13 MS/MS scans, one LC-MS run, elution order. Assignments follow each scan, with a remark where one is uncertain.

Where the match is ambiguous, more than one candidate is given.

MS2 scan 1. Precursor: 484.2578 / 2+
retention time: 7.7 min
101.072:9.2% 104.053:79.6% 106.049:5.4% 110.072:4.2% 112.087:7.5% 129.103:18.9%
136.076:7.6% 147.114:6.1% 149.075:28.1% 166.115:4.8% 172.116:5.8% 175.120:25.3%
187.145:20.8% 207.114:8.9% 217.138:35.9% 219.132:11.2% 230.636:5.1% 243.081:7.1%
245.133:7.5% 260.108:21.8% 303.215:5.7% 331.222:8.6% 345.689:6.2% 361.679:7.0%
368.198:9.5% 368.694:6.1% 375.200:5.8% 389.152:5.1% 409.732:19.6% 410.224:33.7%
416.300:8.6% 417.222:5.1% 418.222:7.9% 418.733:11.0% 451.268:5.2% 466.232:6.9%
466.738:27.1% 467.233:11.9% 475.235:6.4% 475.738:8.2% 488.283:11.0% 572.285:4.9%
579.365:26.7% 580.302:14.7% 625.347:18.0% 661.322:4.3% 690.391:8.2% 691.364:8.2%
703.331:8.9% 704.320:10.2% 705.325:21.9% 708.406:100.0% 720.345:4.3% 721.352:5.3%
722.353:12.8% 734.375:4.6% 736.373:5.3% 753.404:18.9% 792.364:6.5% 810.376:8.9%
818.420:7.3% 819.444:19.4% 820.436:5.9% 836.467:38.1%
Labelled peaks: 101.072: Imm-Q, 104.053: Imm-M, 112.087: Imm-R-NH3, 129.103: y1-H2O, 136.076: Imm-Y, 147.114: y1, 243.081: b2-NH3, 260.108: b2, 303.215: y2, 389.152: b3, 409.732: y6-H2O 2+, 410.224: y6-NH3 2+, 416.300: y3, 418.733: y6 2+, 579.365: y4, 690.391: y5-H2O, 708.406: y5, 819.444: y6-NH3, 836.467: y6
Likeliest peptide: MQEYIRK
Reliability: near certain
Modified residues: none
Intensity explained: 48%
Protein: Sporulation transcriptional regulator SpoIIID (DEACI_0347, A0A8S0X326)
Protein positions: 1-7
Taxon: Acididesulfobacillus acetoxydans

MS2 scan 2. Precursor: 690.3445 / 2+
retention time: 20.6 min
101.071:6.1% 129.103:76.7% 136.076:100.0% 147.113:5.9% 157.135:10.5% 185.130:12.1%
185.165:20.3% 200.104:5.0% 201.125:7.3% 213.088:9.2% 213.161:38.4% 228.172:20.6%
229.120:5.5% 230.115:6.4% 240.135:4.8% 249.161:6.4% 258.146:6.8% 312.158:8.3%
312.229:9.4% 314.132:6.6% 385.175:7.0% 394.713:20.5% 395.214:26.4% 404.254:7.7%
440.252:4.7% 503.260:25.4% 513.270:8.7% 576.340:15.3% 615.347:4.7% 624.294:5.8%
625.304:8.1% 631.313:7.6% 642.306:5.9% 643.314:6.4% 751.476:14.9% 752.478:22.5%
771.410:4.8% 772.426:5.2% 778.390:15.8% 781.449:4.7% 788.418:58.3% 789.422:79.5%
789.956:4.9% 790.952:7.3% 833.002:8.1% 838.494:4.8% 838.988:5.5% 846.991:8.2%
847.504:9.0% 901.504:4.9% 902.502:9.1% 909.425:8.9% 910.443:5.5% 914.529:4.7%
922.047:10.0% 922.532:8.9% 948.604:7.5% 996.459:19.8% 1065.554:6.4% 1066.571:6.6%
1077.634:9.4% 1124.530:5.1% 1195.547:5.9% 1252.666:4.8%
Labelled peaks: 101.071: Imm-Q, 157.135: a2, 185.130: b2, 228.172: a3, 503.260: y5, 631.313: y6, 778.390: y7, 909.425: y8, 996.459: y9, 1124.530: y10, 1195.547: y11
Likeliest peptide: ALAQSMFQPSGSR
Reliability: very likely
Modified residues: none
Intensity explained: 15%
Protein: Methyltransferase domain protein (DEACI_1612, A0A8S0W7N2)
Protein positions: 31-43
Taxon: Acididesulfobacillus acetoxydans

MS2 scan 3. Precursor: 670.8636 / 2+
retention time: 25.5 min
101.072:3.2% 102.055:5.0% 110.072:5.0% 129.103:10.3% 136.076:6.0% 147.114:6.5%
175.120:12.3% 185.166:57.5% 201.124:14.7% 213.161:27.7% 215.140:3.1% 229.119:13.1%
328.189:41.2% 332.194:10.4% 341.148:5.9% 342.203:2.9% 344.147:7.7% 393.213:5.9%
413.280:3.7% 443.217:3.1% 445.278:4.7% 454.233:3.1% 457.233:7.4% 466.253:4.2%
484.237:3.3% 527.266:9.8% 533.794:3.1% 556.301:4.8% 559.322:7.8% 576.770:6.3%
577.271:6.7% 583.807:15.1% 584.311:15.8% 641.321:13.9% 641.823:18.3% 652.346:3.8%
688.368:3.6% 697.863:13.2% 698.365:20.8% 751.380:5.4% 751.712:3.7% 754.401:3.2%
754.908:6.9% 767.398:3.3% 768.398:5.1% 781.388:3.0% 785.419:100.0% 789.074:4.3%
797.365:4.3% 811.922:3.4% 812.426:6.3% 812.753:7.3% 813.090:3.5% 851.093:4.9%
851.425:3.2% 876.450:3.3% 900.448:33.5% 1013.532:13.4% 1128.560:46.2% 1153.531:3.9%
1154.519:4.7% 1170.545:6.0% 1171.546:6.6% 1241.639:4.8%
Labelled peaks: 101.072: Imm-Q, 102.055: Imm-E, 129.103: y1-H2O, 147.114: y1, 185.166: a2, 201.124: LD-CO internal, 213.161: b2, 229.119: LD internal, 328.189: b3, 332.194: y3, 341.148: PEN internal, 342.203: LDL internal, 344.147: DLD internal, 393.213: y7 2+, 445.278: y4, 454.233: PENI internal, 457.233: LDLD internal, 556.301: b5, 559.322: y5, 688.368: y6, 768.398: y7-NH3, 785.419: y7, 900.448: y8, 1013.532: y9, 1128.560: y10, 1241.639: y11
Likeliest peptide: VLDLDPENIGQK
Reliability: near certain
Modified residues: none
Intensity explained: 64%
Protein: Heavy-metal chelation domain protein (DEACI_0595, A0A8S0W6L2)
Protein positions: 165-176
Taxon: Acididesulfobacillus acetoxydans

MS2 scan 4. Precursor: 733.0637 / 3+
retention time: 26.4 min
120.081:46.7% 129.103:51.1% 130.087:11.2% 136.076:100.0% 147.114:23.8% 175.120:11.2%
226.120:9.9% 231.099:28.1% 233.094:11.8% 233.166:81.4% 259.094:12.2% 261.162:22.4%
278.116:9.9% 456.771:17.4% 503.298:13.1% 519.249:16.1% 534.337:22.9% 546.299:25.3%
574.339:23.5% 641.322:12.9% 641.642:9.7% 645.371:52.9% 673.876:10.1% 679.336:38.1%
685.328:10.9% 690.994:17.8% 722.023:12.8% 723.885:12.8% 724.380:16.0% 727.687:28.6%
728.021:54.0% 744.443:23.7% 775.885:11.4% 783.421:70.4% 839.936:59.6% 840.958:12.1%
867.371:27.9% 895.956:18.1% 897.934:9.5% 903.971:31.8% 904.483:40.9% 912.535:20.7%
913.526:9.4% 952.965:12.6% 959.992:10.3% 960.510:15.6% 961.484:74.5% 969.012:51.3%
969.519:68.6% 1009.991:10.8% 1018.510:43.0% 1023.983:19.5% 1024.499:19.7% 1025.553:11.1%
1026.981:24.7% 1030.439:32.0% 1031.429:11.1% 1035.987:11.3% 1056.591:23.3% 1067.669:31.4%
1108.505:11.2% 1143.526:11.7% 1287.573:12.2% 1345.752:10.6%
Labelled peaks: 120.081: Imm-F, 129.103: y1-H2O, 130.087: y1-NH3, 136.076: Imm-Y, 147.114: y1, 233.166: a2, 261.162: b2, 519.249: b4, 534.337: y9 2+, 783.421: y13 2+, 904.483: y15 2+, 969.012: y16 2+, 969.519: y16 2+ isotope, 1025.553: y17 2+, 1067.669: y9, 1345.752: y11
Likeliest peptide: FIEEIGYYDPTKRPEVLK
Reliability: very likely
Modified residues: none
Intensity explained: 40%
Protein: Small ribosomal subunit protein bS16 (rpsP, A0A8S0Y430)
Protein positions: 33-50
Taxon: Acididesulfobacillus acetoxydans
Looks chimeric with: MGHPESEVYLSGPAVAAASAVR/3 at m/z 733.70, with 175.120: y1, 503.298: y5, 574.339: y6, 645.371: y7, 744.443: y8, 867.371: b8, 912.535: y10, 1030.439: b9, 1056.591: y12, 1143.526: b10, 1287.573: b12

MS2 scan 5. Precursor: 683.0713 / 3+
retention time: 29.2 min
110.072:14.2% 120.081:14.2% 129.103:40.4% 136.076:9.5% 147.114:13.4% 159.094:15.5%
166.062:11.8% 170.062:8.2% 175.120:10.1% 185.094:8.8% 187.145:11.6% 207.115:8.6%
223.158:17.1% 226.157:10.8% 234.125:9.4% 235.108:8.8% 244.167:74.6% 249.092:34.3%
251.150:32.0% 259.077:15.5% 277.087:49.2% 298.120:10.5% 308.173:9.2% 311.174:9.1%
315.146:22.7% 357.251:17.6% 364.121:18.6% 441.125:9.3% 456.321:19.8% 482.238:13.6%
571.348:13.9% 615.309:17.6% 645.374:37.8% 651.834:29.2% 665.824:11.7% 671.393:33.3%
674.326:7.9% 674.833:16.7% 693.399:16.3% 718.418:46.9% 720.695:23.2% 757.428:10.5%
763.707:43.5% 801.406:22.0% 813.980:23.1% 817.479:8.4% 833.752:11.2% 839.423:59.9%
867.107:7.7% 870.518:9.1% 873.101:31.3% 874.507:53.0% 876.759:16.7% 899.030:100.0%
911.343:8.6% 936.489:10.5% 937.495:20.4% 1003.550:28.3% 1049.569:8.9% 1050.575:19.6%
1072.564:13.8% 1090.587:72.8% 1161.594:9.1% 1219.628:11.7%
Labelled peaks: 110.072: Imm-H, 136.076: Imm-Y, 175.120: y1, 223.158: a2, 251.150: b2, 308.173: b3, 482.238: y4, 645.374: b6-NH3, 693.399: y12 2+, 757.428: y13 2+, 813.980: y14 2+, 870.518: y15 2+, 899.030: y16 2+
Likeliest peptide: LHGLLQPILVRPLDSGYR
Reliability: very likely
Modified residues: none
Intensity explained: 22%
Protein: ParB-like nuclease domain protein (DEACI_0442, A0A8S0VVM7)
Protein positions: 59-76
Taxon: Acididesulfobacillus acetoxydans
Looks chimeric with: M(ox)ESEGVFDVLPK/2 at m/z 683.84, with 147.114: y1, 244.167: y2, 277.087: b2, 357.251: y3, 364.121: b3, 456.321: y4, 571.348: y5, 718.418: y6, 874.507: y8, 1003.550: y9, 1090.587: y10, 1219.628: y11

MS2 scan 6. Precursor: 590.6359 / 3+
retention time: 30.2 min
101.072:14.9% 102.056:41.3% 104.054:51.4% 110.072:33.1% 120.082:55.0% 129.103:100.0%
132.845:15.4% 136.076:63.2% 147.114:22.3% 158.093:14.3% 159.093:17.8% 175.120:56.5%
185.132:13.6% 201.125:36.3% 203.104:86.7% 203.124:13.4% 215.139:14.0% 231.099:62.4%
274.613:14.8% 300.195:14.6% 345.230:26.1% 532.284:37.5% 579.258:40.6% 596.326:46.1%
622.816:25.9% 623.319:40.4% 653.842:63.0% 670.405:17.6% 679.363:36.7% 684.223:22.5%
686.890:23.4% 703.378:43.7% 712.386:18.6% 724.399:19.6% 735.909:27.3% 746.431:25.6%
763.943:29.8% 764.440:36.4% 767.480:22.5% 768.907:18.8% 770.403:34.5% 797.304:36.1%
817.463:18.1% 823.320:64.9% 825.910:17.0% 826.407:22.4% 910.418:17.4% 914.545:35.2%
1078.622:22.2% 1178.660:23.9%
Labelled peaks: 102.056: Imm-E, 104.054: Imm-M, 110.072: Imm-H, 120.082: Imm-F, 129.103: y1-H2O, 136.076: Imm-Y, 147.114: y1, 203.104: a2, 231.099: b2, 767.480: y6, 770.403: y12 2+, 825.910: y13-H2O 2+, 826.407: y13-NH3 2+, 914.545: y7, 1178.660: y9
Likeliest peptide: TETEMTYFLEHLKK
Reliability: very likely
Modified residues: none
Intensity explained: 41%
Protein: histidine kinase (DEACI_2842, A0A8S0W8X4)
Protein positions: 313-326
Taxon: Acididesulfobacillus acetoxydans

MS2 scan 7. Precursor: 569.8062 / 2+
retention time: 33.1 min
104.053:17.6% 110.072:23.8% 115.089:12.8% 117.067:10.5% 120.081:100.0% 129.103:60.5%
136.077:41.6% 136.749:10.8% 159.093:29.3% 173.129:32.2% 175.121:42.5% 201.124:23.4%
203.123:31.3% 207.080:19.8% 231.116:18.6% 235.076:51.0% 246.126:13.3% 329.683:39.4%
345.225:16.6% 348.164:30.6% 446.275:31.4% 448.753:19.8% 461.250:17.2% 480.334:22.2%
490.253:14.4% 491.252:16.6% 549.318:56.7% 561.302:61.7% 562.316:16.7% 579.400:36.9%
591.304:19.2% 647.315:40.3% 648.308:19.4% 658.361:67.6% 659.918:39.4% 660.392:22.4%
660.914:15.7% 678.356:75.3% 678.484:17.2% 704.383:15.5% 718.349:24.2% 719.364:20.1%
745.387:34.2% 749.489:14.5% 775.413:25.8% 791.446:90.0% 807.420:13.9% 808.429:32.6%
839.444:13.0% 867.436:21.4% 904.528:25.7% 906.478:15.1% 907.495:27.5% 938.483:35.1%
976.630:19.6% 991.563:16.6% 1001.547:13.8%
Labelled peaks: 104.053: Imm-M, 120.081: Imm-F, 175.121: y1, 207.080: a2, 235.076: b2, 348.164: b3, 461.250: b4, 549.318: y4, 678.356: y5, 791.446: y6, 904.528: y7, 991.563: y8
Likeliest peptide: M(ox)SLLEFINR
Reliability: near certain
Modified residues: oxidation on M1
Intensity explained: 32%
Protein: Cell division topological specificity factor (minE, A0A8S0WDP8)
Protein positions: 1-9
Taxon: Acididesulfobacillus acetoxydans

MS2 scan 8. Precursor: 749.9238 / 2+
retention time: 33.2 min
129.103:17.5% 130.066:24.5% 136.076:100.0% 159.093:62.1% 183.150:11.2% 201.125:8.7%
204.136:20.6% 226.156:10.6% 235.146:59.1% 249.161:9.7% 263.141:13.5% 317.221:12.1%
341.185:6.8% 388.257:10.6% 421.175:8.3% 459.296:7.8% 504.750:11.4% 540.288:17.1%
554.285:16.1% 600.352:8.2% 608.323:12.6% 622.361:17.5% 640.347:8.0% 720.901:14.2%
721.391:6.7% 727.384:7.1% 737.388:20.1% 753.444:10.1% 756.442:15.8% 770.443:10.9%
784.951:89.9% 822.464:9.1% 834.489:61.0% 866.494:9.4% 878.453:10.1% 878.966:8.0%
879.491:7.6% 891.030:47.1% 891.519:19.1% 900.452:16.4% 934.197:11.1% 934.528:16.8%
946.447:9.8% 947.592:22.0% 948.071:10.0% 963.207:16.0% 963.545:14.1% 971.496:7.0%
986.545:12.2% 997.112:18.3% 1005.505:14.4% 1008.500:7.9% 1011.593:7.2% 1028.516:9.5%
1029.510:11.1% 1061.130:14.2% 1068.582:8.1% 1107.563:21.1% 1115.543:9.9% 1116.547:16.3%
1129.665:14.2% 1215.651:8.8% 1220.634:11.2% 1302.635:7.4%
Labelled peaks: 600.352: y6, 608.323: y11 2+, 1005.505: y9, 1215.651: y11
Likeliest peptide: LGIPIEEFGPTAVR
Reliability: toss-up
Looks chimeric with: YVDDPKDLWSGAYDYAAIGK/3 at m/z 749.70, with 204.136: y2, 263.141: b2, 317.221: y3, 388.257: y4, 459.296: y5, 737.388: y7, 900.452: y8, 946.447: b8, 1115.543: y11

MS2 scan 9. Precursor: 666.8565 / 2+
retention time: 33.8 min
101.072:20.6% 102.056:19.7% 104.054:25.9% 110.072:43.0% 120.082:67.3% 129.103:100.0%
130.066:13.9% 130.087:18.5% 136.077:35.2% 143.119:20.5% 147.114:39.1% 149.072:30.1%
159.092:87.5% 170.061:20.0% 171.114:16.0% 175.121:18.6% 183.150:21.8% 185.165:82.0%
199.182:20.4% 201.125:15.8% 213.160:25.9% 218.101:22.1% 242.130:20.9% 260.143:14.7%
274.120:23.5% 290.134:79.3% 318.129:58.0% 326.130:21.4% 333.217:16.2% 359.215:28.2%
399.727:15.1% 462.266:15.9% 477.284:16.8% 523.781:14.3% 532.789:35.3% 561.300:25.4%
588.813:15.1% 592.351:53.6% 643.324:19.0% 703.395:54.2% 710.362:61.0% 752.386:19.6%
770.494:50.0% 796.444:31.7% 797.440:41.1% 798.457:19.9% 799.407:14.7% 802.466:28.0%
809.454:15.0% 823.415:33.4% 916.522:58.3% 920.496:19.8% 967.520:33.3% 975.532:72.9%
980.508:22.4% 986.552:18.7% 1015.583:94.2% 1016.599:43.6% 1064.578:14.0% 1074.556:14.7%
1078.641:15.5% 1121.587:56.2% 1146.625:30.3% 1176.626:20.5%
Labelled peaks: 101.072: Imm-Q, 102.056: Imm-E, 104.054: Imm-M, 129.103: y1-H2O, 130.087: y1-NH3, 147.114: y1, 159.092: Imm-W, 290.134: a2, 318.129: b2, 333.217: y3, 462.266: y4, 703.395: y6, 802.466: y7, 916.522: y8, 1015.583: y9, 1146.625: y10
Likeliest peptide: WMVNVLQEVSK
Reliability: near certain
Modified residues: none
Intensity explained: 35%
Protein: Dihydropteroate synthase, DHPS (DEACI_1300, A0A8S0XC08)
Protein positions: 61-71
Taxon: Acididesulfobacillus acetoxydans
Looks chimeric with: MGHIELAAPVSHIWYFK/3 at m/z 667.01, with 326.130: b3, 643.324: y4, 823.415: b8, 980.508: y7, 1176.626: y9

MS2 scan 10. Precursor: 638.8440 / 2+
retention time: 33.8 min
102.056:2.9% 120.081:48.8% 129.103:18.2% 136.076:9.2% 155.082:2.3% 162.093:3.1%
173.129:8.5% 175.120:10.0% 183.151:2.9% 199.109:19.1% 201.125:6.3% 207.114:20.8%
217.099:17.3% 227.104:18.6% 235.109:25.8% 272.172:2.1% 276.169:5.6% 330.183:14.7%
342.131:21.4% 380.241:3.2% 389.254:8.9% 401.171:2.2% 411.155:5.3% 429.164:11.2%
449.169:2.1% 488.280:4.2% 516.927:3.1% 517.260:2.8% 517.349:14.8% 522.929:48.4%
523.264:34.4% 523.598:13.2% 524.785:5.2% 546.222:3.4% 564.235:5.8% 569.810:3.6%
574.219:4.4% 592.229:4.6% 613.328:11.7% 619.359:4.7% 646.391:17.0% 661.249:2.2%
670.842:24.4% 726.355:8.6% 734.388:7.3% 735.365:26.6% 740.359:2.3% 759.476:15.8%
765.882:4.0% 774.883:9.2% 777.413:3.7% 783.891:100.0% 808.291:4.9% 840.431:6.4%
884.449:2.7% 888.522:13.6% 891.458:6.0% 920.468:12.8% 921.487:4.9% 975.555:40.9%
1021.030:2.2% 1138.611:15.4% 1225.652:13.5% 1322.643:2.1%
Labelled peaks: 120.081: Imm-F, 175.120: y1, 201.125: a2, 272.172: y2, 524.785: y8 2+, 619.359: y5, 734.388: y6, 920.468: y7
Likeliest peptide: DLKWDFSIPR
Reliability: very likely
Modified residues: none
Intensity explained: 12%
Protein: Glutamate decarboxylase (DEACI_2571, A0A8S0X5T0)
Protein positions: 256-265
Taxon: Acididesulfobacillus acetoxydans

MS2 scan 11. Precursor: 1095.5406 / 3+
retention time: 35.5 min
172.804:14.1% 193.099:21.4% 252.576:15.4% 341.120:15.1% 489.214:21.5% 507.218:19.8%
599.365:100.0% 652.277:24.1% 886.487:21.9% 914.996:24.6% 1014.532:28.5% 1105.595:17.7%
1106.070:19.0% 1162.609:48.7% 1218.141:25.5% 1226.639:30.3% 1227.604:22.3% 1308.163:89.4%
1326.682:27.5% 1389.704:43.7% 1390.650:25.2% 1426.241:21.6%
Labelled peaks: 193.099: a2, 489.214: b5-H2O, 507.218: b5, 599.365: y5, 652.277: b6-H2O, 886.487: y8, 1014.532: y9, 1105.595: y20 2+, 1162.609: y21 2+, 1218.141: y22-NH3 2+, 1226.639: y22 2+, 1308.163: y23 2+, 1389.704: y24 2+
Likeliest peptide: GYNTAYYQNSVVNNEIQQAIQTADPAQRK
Reliability: very likely
Modified residues: none
Intensity explained: 73%
Protein: Glutathione-binding protein GsiB (DEACI_1382, A0A8S0WN53)
Protein positions: 446-474
Taxon: Acididesulfobacillus acetoxydans

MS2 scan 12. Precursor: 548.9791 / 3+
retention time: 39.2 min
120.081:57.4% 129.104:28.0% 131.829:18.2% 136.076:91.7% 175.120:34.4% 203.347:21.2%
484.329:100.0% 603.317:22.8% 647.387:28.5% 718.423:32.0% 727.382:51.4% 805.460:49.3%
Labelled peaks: 120.081: Imm-F, 136.076: Imm-Y, 175.120: y1, 484.329: y4, 647.387: y5, 718.423: y6, 727.382: b6, 805.460: y7
Likeliest peptide: HFLTLDLSAYPLVR
Reliability: very likely
Modified residues: none
Intensity explained: 83%
Protein: Uroporphyrinogen decarboxylase (URO-D) (DEACI_2562, A0A8S0X5Z3)
Protein positions: 105-118
Taxon: Acididesulfobacillus acetoxydans

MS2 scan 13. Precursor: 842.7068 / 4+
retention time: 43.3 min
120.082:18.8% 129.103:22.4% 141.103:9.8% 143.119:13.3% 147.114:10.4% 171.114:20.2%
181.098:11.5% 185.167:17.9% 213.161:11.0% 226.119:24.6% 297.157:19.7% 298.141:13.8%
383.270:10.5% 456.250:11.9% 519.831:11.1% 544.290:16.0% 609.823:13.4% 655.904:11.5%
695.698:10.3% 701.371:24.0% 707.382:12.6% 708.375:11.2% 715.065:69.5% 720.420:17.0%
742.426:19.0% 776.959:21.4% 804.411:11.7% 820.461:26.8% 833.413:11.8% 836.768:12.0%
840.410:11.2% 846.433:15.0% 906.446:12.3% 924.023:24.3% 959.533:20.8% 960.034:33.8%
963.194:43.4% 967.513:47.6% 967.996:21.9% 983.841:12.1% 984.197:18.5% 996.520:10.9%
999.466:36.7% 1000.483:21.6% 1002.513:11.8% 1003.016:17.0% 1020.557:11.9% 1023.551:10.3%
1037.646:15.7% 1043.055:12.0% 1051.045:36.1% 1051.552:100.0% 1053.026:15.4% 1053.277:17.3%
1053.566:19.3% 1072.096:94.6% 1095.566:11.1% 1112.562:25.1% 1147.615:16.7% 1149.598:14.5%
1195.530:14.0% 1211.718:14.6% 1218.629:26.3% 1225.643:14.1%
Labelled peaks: 129.103: y1-H2O, 143.119: a2, 147.114: y1, 171.114: b2, 297.157: PQA internal, 456.250: b5, 655.904: y12 2+, 715.065: y19 3+, 720.420: y13 2+, 776.959: y14 2+, 924.023: y16 2+, 959.533: y17 2+, 960.034: y17 2+ isotope, 999.466: b10, 1023.551: y18 2+, 1037.646: y9, 1072.096: y19 2+, 1112.562: b11, 1211.718: y11, 1225.643: b12
Likeliest peptide: AVGDILDEADLIPQAYMLEVSSPGLERPLKK
Reliability: very likely
Modified residues: none
Intensity explained: 38%
Protein: Ribosome maturation factor RimP (rimP, A0A8S0WHA6)
Protein positions: 59-89
Taxon: Acididesulfobacillus acetoxydans

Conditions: Species of origin: Acididesulfobacillus acetoxydans. Sample conditions: strain: DSM 29876; material: cells; medium: anoxic basal medium with glycerol and yeast extract; time: mid-exponential phase; treatment: nitrate as electron acceptor (20 mM nitrate). For digestion, trypsin was used. Precursors were fragmented using HCD; instrument: Orbitrap Exploris 480.